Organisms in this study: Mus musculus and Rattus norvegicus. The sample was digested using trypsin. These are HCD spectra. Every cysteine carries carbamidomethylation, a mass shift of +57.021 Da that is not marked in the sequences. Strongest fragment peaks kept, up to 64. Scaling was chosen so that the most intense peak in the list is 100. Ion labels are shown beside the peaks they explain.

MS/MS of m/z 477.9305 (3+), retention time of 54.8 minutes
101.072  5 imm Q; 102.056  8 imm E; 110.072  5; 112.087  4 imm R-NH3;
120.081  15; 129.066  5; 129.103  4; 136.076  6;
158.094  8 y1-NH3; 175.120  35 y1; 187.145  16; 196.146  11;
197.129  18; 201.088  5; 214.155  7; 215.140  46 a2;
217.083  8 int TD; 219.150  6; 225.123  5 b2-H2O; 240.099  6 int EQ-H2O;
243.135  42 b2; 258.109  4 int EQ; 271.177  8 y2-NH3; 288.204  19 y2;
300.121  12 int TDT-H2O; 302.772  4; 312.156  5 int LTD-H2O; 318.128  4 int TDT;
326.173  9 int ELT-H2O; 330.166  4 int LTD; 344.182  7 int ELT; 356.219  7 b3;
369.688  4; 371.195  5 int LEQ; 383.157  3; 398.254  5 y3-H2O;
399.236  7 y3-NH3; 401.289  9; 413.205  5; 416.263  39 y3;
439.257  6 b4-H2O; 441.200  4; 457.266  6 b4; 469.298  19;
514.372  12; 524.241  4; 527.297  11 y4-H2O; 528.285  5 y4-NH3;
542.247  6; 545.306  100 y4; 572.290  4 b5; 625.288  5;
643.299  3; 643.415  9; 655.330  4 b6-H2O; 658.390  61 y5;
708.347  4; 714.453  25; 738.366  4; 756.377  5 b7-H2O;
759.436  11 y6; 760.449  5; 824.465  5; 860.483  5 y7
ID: IELTDTTLEQIR
Assignment confidence: 0.99
Mods: none; Formula: C61H106N16O23; Bond coverage: 10 of 11; Neutral mass: 1430.770 Da